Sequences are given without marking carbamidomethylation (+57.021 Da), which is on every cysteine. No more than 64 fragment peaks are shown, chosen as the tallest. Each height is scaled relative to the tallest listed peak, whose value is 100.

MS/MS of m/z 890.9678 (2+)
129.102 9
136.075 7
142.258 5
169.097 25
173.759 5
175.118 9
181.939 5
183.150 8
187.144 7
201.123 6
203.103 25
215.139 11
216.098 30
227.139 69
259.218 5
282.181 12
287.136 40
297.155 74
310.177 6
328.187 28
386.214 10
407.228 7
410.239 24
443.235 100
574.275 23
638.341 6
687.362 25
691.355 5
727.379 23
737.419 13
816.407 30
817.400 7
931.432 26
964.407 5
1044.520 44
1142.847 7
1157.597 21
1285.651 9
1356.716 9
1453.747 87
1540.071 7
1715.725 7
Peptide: [Acetyl]-ALTPAQLLDELMGPNR, near certain
Modified residues: acetylation on the N-terminus
Chemical formula: C77H129N21O25S
Calculated monoisotopic mass: 1779.9189 Da
Intensity explained: 76%
Bond coverage: 12 of 15
Stretches of unproven order: A1-L2, P4-A5, P14-N15
Fragment annotation: 169.097 internal PA; 175.118 y1+; 187.144 internal LT-CO; 215.139 internal LT; 227.139 b2+; 297.155 internal PAQ; 310.177 b3-H2O+; 328.187 b3+; 386.214 y3+; 407.228 b4-H2O+; 410.239 internal PAQL; 443.235 y4+; 574.275 y5+; 687.362 y6+; 727.379 y13++; 737.419 b7+; 816.407 y7+; 931.432 y8+; 1044.520 y9+; 1157.597 y10+; 1285.651 y11+; 1453.747 y13+

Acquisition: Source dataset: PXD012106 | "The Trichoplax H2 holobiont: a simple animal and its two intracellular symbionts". This one is from Trichoplax sp. H2. Metaproteomics of whole Trichoplax H2 animals hosting two intracellular bacterial symbionts. Pooled samples of 10 or 30 individuals were analysed to characterise symbiont physiology. No experimental contrast between conditions is designed. Protease for the digest: trypsin. Recorded with HCD fragmentation (instrument: Q Exactive).